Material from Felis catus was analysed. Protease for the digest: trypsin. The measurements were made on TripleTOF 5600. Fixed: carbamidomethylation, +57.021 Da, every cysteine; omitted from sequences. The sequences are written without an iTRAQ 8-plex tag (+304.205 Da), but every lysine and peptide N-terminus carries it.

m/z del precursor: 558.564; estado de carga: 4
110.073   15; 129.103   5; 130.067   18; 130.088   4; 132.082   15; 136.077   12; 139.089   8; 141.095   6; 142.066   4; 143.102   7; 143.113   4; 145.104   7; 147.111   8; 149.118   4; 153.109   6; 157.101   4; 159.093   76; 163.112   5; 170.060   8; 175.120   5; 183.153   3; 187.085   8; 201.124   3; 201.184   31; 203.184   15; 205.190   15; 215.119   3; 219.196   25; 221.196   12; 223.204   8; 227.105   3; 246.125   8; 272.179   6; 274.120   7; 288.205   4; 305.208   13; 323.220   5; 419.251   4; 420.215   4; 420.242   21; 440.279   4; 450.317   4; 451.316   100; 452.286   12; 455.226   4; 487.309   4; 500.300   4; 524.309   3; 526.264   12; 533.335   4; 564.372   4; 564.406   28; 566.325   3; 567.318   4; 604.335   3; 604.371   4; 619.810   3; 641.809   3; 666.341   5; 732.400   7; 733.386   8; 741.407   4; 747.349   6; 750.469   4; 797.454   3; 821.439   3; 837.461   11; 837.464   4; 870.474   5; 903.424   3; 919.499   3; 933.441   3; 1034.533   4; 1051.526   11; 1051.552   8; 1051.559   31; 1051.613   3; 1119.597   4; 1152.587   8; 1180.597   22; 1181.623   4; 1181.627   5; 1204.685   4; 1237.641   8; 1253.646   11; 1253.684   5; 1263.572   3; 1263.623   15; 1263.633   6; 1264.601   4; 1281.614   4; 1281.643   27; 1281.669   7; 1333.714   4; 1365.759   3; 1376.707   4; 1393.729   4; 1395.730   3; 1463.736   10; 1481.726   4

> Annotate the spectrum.
y1 +K: 451.316
y2 +I: 564.406
y3 +W: 750.469
b1 +F: 452.286
b2 +N: 566.325
b4 +RD: 837.461
b6 +VD: 1051.552
b7 +E: 1180.597
b8 +T: 1281.643
b10 +IS: 1481.726
b5-NH3: 919.499
b6-NH3: 1034.533
b8-H2O: 1263.623
b8-NH3: 1264.601
b9-H2O: 1376.707
b10-H2O: 1463.736
a8: 1253.646
immonium W: 159.093

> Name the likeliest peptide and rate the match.
FNRDVDETISWIK (0.99)

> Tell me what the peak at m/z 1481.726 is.
Ion: b10. m/z: 1481.726. Corresponds to the first 10 residues (FNRDVDETIS), charge 1+.

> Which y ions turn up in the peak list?
y1, y2 and y3.